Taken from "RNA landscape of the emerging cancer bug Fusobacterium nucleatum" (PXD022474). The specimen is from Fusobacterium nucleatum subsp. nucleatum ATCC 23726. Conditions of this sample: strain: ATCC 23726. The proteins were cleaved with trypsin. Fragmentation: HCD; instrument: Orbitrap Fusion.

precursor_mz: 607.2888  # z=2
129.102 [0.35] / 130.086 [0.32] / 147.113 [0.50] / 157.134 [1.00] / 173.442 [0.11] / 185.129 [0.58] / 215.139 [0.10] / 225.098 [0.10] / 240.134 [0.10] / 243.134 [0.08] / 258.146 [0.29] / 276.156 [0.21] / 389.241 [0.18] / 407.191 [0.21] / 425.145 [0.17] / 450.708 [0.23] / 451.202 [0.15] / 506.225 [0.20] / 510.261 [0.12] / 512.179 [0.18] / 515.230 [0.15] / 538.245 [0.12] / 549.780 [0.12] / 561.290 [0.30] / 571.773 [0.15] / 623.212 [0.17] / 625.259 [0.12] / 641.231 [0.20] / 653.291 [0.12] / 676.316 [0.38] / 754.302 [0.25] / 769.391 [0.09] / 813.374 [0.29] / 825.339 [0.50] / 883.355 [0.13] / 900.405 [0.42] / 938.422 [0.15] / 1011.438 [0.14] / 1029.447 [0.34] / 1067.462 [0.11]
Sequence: ALESHDGDIEK
Assignment confidence: 0.99
Alternatives: none found
Modifications: none; Precursor error: +0.7 ppm; Explained intensity: 80%; Bond coverage: 9 of 10; Protein match: Elongation factor Ts (tsf, Q8R600); Protein positions: 26-36; Taxon: Fusobacterium nucleatum; Neutral mass: 1212.563 Da
Assignments: y1-H2O 129.102; y1-NH3 130.086; y1 147.113; a2 157.134; b2 185.129; int. LE-CO 215.139; int. SH 225.098; int. LE 243.134; y2-H2O 258.146; y2 276.156; y3 389.241; y7++ 407.191; int. HDGD 425.145; y8++ 450.708; y9-H2O++ 506.225; y9++ 515.230; y5 561.290; y10++ 571.773; b6 653.291; y6 676.316; y7 813.374; b8 825.339; y8 900.405; b9 938.422; y9-H2O 1011.438; y9 1029.447; b10 1067.462